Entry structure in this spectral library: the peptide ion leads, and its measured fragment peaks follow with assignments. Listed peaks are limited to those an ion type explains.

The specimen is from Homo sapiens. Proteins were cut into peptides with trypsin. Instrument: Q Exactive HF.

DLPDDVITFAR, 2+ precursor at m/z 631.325
120.081 | 41 <imm(F)>
175.119 | 42 <y(1)>
201.124 | 100 <a(2)>
229.118 | 17 <b(2)>
328.113 | 52 <internal-PDD>
393.224 | 10 <y(3)>
427.182 | 23 <internal-PDDV>
494.272 | 41 <y(4)>
517.269 | 38 <y(9)(2+)>
607.358 | 63 <y(5)>
706.426 | 30 <y(6)>
821.452 | 57 <y(7)>
936.480 | 73 <y(8)>
1033.533 | 64 <y(9)>
ID confidence: 99%

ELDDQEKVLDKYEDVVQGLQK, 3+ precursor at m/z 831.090
129.102 | 78 <y(1)-H2O>
130.087 | 12 <y(1)-NH3>
136.076 | 38 <imm(Y)>
147.113 | 25 <y(1)>
215.139 | 100 <a(2)>
225.124 | 23 <b(2)-H2O>
242.150 | 9 <internal-LQ>
243.134 | 22 <b(2)>
244.093 | 11 <internal-DQ>
244.131 | 15 <internal-DK>
257.160 | 14 <y(2)-H2O>
258.146 | 25 <y(2)-NH3>
275.172 | 18 <y(2)>
340.149 | 11 <b(3)-H2O>
445.279 | 32 <y(4)>
556.314 | 13 <y(5)-NH3>
573.339 | 22 <y(5)>
672.407 | 31 <y(6)>
729.857 | 10 <b(12)-H2O(2+)>
759.407 | 18 <y(13)-NH3(2+)>
771.478 | 20 <y(7)>
825.095 | 16 <precursor-H2O(3+)>
825.418 | 25 <precursor-NH3(3+)>
852.388 | 10 <b(14)-NH3(2+)>
881.489 | 11 <y(15)(2+)>
886.500 | 38 <y(8)>
939.445 | 17 <b(8)-H2O>
957.452 | 20 <b(8)>
1015.537 | 51 <y(9)>
1052.523 | 14 <b(18)(2+)>
1125.078 | 23 <y(19)(2+)>
1167.557 | 13 <b(10)-H2O>
1178.609 | 29 <y(10)>
1185.567 | 17 <b(10)>
ID confidence: 99%

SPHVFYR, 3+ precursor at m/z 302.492
110.071 | 46 <imm(H)>
112.087 | 12 <imm(R-NH3)>
120.081 | 61 <imm(F)>
136.076 | 27 <imm(Y)>
157.108 | 7 <y(1)-H2O>
158.093 | 16 <y(1)-NH3>
175.119 | 100 <y(1)>
304.141 | 6 <b(3)-H2O>
321.156 | 8 <y(2)-NH3>
322.151 | 7 <b(3)>
338.183 | 21 <y(2)>
361.192 | 31 <y(5)(2+)>
409.719 | 8 <y(6)(2+)>
485.250 | 35 <y(3)>
584.320 | 44 <y(4)>
721.375 | 17 <y(5)>
ID confidence: 99%

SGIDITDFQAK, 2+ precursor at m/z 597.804
117.066 | 12 <a(2)>
120.081 | 100 <imm(F)>
129.102 | 84 <y(1)-H2O>
130.086 | 36 <y(1)-NH3>
145.061 | 21 <b(2)>
147.113 | 55 <y(1)>
200.139 | 15 <y(2)-H2O>
201.124 | 69 <y(2)-NH3>
218.150 | 44 <y(2)>
258.145 | 30 <b(3)>
286.140 | 15 <internal-GID>
346.208 | 14 <y(3)>
373.172 | 48 <b(4)>
493.279 | 31 <y(4)>
608.304 | 21 <y(5)>
709.353 | 69 <y(6)>
822.439 | 39 <y(7)>
937.464 | 77 <y(8)>
ID confidence: 99%

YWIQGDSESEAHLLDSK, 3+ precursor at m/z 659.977
110.071 | 17 <imm(H)>
129.102 | 92 <y(1)-H2O>
130.086 | 23 <y(1)-NH3>
136.076 | 100 <imm(Y)>
147.113 | 49 <y(1)>
159.092 | 34 <imm(W)>
234.145 | 71 <y(2)>
322.155 | 81 <a(2)>
349.173 | 17 <y(3)>
350.150 | 81 <b(2)>
462.256 | 19 <y(4)>
575.345 | 17 <y(5)>
712.400 | 20 <y(6)>
749.345 | 20 <y(14)-H2O(2+)>
749.841 | 32 <b(13)-H2O(2+)>
783.439 | 19 <y(7)>
999.512 | 25 <y(9)>
1215.588 | 12 <y(11)>
1387.637 | 30 <y(13)>
ID confidence: 99%